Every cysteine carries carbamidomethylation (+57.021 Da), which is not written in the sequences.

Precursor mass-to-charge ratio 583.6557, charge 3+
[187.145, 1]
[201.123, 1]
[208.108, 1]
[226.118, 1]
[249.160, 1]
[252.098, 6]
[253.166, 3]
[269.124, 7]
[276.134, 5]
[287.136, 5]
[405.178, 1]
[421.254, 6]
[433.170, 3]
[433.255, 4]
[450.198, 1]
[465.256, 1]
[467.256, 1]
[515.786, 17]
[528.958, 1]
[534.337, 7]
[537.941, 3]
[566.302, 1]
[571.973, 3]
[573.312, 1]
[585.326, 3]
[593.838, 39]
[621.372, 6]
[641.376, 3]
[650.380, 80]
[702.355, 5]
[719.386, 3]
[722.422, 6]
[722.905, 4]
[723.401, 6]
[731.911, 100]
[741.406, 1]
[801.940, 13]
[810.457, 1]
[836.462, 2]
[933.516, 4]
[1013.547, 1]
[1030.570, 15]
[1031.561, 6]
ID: [+43.0058]-SRYLRPPNTSLFVR
Certainty: almost certain, 99%
Molecular formula: C78H125N25O21
Theoretical neutral mass: 1747.9482 Da
Precursor error: -1.7 ppm
Intensity explained: 81%
Bond coverage: 10 of 13
Protein: Serine/arginine-rich splicing factor 10 (SRSF10, O75494)
Taxon: Homo sapiens
Peaks accounted for: y3 (421.254), y4 (534.337), y5 (621.372), y6 (722.422), y7 (836.462), y8 (933.516), y8^2+ (467.256), y9 (1030.570), y9^2+ (515.786), y10^2+ (593.838), y11^2+ (650.380), y12^2+ (731.911), b5 (719.386), y9-17 (1013.547), y10-17^2+ (585.326), y11-18^2+ (641.376), y12-18^2+ (722.905), y12-17^2+ (723.401), internal SL (201.123), internal RYL (433.255), internal RPPN (465.256)

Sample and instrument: The specimen is from Homo sapiens. Recorded for this sample: material: exosomes (extracellular vesicles) from AML blasts; clinical group: acute myeloid leukemia; method: LC-MS/MS, Q Exactive. Cleaved with trypsin. MS/MS fragmentation: HCD.